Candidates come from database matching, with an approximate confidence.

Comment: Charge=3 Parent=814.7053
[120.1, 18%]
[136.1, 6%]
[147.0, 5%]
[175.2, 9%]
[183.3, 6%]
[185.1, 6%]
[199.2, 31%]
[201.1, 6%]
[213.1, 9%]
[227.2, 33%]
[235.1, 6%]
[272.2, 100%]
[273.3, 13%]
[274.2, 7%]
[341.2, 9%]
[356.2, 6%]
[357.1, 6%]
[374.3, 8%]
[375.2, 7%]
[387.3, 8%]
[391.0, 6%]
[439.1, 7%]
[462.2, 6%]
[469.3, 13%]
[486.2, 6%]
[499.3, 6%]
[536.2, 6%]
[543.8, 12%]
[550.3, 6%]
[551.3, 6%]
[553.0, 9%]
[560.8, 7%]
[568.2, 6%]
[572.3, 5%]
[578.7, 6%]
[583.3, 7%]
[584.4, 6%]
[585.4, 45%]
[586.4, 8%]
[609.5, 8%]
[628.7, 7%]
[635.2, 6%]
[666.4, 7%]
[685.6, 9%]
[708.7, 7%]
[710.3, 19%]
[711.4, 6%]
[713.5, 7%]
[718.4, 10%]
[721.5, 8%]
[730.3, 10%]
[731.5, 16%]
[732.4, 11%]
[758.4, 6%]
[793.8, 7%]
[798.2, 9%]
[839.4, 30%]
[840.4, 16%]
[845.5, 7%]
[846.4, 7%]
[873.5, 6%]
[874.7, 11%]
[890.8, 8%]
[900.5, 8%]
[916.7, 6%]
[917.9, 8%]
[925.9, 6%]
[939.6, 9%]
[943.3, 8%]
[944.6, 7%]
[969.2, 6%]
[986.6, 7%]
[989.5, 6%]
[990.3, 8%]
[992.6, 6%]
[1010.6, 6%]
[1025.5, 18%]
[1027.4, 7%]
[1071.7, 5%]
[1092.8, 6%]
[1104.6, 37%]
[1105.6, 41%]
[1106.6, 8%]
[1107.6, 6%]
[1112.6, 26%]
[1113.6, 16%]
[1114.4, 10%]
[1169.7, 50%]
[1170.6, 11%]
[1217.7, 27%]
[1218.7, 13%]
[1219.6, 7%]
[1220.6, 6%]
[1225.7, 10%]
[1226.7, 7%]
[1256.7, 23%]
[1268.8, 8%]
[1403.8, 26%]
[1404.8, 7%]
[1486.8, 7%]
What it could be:
#1 HFAIGGFDGSDILSSVEC(+57.02)YDPR	0.99
Mods: carbamidomethylation on C18; Molecular formula: C107H156N28O36S; Calculated mass: 2441.0958 Da; Intensity explained: 39%; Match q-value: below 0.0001; Protein: Kelch repeat and K+ channel tetramerisation domain containing protein (TGME49_262150, S8F4L7); Residues: 632-653
Matched peaks:
- imm(F), 120.1
- imm(Y), 136.1
- y1, 175.2
- y2, 272.2
- b3, 356.2
- y3, 387.3
- b4, 469.3
- b11-H2O²⁺, 543.8
- y4, 550.3
- b11²⁺, 553.0
- b6, 583.3
- b12²⁺, 609.5
- y5, 710.3
- y5 13C, 711.4
- y12-H2O²⁺, 718.4
- b7, 730.3
- y6, 839.4
- y6 13C, 840.4
- b8, 845.5
- b10, 989.5
- y8, 1025.5
- b11, 1104.6
- y9, 1112.6
- y9 13C, 1113.6
- b12, 1217.7
- b12 13C, 1218.7
- y10, 1225.7
- y10 13C, 1226.7

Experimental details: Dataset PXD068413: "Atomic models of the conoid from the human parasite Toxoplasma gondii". The sample was sourced from Toxoplasma gondii. Proteins were proteolysed with trypsin. MS instrument: Orbitrap Eclipse. Fragment masses are of low resolution, good to about 0.5 m/z.